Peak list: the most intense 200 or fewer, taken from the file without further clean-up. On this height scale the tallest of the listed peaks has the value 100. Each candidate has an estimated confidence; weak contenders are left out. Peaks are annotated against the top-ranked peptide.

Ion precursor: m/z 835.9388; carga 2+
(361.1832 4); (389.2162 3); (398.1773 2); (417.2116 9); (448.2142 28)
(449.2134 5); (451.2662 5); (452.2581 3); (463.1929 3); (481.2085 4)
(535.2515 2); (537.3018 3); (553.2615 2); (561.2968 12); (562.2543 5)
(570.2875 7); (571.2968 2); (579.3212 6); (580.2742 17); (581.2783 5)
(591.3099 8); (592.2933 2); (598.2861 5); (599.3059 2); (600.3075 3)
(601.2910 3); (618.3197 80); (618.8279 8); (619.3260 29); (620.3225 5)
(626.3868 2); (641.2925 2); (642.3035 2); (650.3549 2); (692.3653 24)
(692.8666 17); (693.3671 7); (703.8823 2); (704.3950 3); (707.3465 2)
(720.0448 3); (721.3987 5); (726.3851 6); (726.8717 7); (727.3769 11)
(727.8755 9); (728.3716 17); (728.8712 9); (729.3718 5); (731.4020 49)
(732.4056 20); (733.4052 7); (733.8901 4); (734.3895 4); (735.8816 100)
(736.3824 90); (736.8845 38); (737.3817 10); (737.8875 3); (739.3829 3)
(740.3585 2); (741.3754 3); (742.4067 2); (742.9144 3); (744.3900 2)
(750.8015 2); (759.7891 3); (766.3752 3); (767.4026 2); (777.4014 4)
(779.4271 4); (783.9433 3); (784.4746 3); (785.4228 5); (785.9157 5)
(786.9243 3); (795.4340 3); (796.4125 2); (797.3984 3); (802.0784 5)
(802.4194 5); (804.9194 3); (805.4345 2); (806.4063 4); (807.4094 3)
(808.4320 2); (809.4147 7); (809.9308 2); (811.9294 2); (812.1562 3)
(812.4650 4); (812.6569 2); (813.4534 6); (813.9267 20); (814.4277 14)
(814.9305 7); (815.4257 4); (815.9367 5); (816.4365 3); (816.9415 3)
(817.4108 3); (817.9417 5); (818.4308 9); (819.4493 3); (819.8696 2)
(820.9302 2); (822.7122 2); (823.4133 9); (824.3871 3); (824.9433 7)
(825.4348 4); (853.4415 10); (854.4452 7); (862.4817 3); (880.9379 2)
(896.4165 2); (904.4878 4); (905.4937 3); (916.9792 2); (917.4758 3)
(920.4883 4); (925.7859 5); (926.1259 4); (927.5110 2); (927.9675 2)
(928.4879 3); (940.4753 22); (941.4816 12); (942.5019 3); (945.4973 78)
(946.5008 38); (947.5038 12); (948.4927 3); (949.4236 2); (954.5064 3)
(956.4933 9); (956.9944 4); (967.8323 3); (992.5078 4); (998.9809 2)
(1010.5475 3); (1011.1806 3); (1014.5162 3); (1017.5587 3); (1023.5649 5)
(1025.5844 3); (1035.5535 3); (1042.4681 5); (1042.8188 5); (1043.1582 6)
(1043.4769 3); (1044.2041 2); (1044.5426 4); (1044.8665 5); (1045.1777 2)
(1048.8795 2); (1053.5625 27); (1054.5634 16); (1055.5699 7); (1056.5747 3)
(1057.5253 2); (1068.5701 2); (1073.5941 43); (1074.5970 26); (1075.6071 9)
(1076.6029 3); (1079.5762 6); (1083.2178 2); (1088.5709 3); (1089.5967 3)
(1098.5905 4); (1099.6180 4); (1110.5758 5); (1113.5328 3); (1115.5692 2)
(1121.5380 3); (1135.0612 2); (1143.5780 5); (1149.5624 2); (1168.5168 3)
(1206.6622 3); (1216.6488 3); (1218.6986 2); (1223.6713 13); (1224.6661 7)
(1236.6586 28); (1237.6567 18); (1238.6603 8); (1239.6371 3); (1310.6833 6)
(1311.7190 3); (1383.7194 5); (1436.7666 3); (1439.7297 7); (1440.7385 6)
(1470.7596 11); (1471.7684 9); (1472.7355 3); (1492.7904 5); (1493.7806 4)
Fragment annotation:
mz,ion
361.1832,y3
417.2116,b4-H2O
448.2142,y4
449.2134,y4 isotope
537.3018,y10^2+
561.2968,y5
570.2875,a5
580.2742,b5-H2O
581.2783,b5-H2O isotope
598.2861,b5
600.3075,y6-H2O
601.2910,y6-NH3
618.3197,y6
619.3260,y6 isotope
692.3653,y12^2+
692.8666,y12^2+ isotope
693.3671,y12^2+ 2nd isotope
726.3851,b6
726.8717,y13-H2O^2+
727.3769,y13-NH3^2+
727.8755,y13-NH3^2+ isotope
731.4020,y7
732.4056,y7 isotope
733.4052,y7 2nd isotope
735.8816,y13^2+
736.3824,y13^2+ isotope
736.8845,y13^2+ 2nd isotope
737.3817,y13^2+ 3rd isotope
785.4228,y14^2+
812.4650,y8-H2O
813.4534,y8-NH3
824.3871,b7-NH3
940.4753,b8
941.4816,b8 isotope
945.4973,y9
946.5008,y9 isotope
947.5038,y9 2nd isotope
1035.5535,b9-H2O
1053.5625,b9
1054.5634,b9 isotope
1055.5699,b9 2nd isotope
1056.5747,b9 3rd isotope
1073.5941,y10
1074.5970,y10 isotope
1075.6071,y10 2nd isotope
1076.6029,y10 3rd isotope
1110.5758,b10
1223.6713,b11
1224.6661,b11 isotope
1236.6586,y11
1237.6567,y11 isotope
1238.6603,y11 2nd isotope
1310.6833,b12
1383.7194,y12
1439.7297,b13
1440.7385,b13 isotope
1470.7596,y13
1471.7684,y13 isotope
Suggested sequence: TVSFYKDVLGLSEGR (high)
Formula: C75H119N19O24
Monoisotopic mass: 1669.8675 Da
Mass error: -2.7 ppm
Matched intensity: 66%
Cleavages seen: 12 of 14
Precursor neutral mass: 1669.863 Da
Stretches of unproven order: D7-V8, G14-R15

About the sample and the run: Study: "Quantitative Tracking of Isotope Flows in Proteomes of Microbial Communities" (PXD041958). Conditions of this sample: organism: acid mine drainage microbial community; material: biofilm; time: time point 0; setting: laboratory bioreactor, 40 °C, aerobic. Cleaved with trypsin. Precursors were fragmented using CID; instrument: LTQ Orbitrap Velos.